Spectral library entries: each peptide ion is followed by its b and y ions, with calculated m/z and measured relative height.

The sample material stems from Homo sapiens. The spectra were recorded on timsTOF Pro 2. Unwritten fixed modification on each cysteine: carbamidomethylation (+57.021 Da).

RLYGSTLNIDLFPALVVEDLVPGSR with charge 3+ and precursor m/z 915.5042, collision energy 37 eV
-----
319.172;24 [y_3+]
416.225;100 [y_4+]
433.256;19 [b_3+]
453.246;29 [b_8++]
490.277;6 [b_4+]
509.788;22 [b_9++]
515.294;66 [y_5+]
567.301;58 [b_10++]
623.843;36 [b_11++]
628.378;26 [y_6+]
676.383;42 [y_13++]
678.357;5 [b_6+]
697.377;5 [b_12++]
743.405;32 [y_7+]
745.904;12 [b_13++]
749.917;25 [y_14++]
781.422;26 [b_14++]
791.441;13 [b_7+]
837.964;21 [b_15++]
872.447;39 [y_8+]
887.499;34 [b_16++]
905.484;30 [b_8+]
937.033;34 [b_17++]
971.516;39 [y_9+]
977.536;18 [y_18++]
1018.568;11 [b_9+]
1059.068;12 [b_19++]
1070.584;30 [y_10+]
1084.602;24 [y_20++]
1115.609;11 [b_20++]
1133.595;58 [b_10+]
1165.144;11 [b_21++]
1183.668;18 [y_11+]
1246.679;5 [b_11+]
1351.758;34 [y_13+]
1393.747;29 [b_12+]
-----

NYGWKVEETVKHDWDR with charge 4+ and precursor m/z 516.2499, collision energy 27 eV
-----
278.114;61 [b_2+]
364.659;66 [y_5++]
428.707;100 [y_6++]
439.214;24 [b_7++]
476.225;70 [y_3+]
478.241;22 [y_7++]
528.765;50 [y_8++]
591.252;71 [y_4+]
593.286;60 [y_9++]
649.309;50 [b_5+]
657.807;52 [y_10++]
707.341;53 [y_11++]
728.311;21 [y_5+]
748.378;9 [b_6+]
771.389;32 [y_12++]
856.406;34 [y_6+]
1056.522;30 [y_8+]
1185.565;22 [y_9+]
-----

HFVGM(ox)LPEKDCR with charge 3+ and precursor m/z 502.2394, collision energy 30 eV
-----
285.135;55 [b_2+]
335.150;69 [y_2+]
384.203;73 [b_3+]
399.702;33 [b_7++]
402.687;100 [y_6++]
441.224;41 [b_4+]
578.271;47 [y_4+]
588.260;40 [b_5+]
701.344;11 [b_6+]
707.314;74 [y_5+]
804.367;40 [y_6+]
917.451;55 [y_7+]
1121.508;23 [y_9+]
-----

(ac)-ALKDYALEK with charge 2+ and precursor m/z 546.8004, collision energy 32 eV
-----
355.234;36 [b_3+]
389.239;75 [y_3+]
470.261;79 [b_4+]
623.340;97 [y_5+]
633.324;66 [b_5+]
704.361;37 [b_6+]
738.367;61 [y_6+]
866.462;100 [y_7+]
-----

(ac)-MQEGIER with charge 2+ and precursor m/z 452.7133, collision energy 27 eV
-----
304.162;100 [y_2+]
417.246;70 [y_3+]
474.267;77 [y_4+]
488.181;58 [b_4+]
601.265;23 [b_5+]
730.308;11 [b_6+]
-----

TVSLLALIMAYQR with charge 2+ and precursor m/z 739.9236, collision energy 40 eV
-----
401.239;88 [b_4+]
466.241;83 [y_3+]
514.324;100 [b_5+]
537.278;72 [y_4+]
668.318;15 [y_5+]
781.403;60 [y_6+]
894.487;38 [y_7+]
965.524;88 [y_8+]
1078.608;57 [y_9+]
1191.692;23 [y_10+]
1278.724;34 [y_11+]
-----

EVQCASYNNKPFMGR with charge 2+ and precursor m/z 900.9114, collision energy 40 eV
-----
357.177;62 [b_3+]
363.181;50 [y_3+]
588.245;24 [b_5+]
607.302;93 [y_5+]
735.397;15 [y_6+]
838.340;40 [b_7+]
849.440;55 [y_7+]
952.383;12 [b_8+]
963.483;48 [y_8+]
1126.546;13 [y_9+]
1213.578;100 [y_10+]
1284.615;43 [y_11+]
1444.646;28 [y_12+]
-----